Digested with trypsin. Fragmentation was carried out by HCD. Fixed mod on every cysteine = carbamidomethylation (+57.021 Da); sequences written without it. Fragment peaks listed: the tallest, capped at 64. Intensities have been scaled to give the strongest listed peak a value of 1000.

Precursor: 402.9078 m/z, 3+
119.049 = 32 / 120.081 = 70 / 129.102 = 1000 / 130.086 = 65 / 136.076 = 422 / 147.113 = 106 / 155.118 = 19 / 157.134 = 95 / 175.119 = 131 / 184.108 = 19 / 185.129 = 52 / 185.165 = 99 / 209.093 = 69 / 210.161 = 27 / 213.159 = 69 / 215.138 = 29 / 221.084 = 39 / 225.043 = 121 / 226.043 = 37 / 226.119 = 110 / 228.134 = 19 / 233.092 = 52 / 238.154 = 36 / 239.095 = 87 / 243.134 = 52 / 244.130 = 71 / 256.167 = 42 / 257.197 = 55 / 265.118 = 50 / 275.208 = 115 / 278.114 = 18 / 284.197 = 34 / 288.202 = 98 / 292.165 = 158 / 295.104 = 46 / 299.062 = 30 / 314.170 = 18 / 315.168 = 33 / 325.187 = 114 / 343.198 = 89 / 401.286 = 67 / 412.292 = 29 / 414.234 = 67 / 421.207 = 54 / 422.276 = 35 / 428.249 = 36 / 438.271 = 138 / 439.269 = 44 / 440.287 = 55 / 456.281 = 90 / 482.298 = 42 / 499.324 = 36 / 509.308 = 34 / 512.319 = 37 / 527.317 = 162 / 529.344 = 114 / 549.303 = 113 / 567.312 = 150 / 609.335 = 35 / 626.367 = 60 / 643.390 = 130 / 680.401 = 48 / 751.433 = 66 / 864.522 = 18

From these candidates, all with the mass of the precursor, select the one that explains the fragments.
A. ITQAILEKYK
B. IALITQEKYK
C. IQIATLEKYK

(A)

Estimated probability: 0.98
Peaks accounted for: 129.102 (y1-H2O) | 136.076 (immonium Y) | 527.317 (b5) | 292.165 (y2-H2O) | 567.312 (y4) | 438.271 (y3) | 325.187 (b3-H2O) | 549.303 (y4-H2O) | 147.113 (y1) | 343.198 (b3) | 414.234 (b4) | 751.433 (b7-H2O) | 130.086 (y1-NH3) | 421.207 (EKY internal) | 680.401 (y5) | 499.324 (a5) | 509.308 (b5-H2O) | 215.138 (b2) | 864.522 (y7)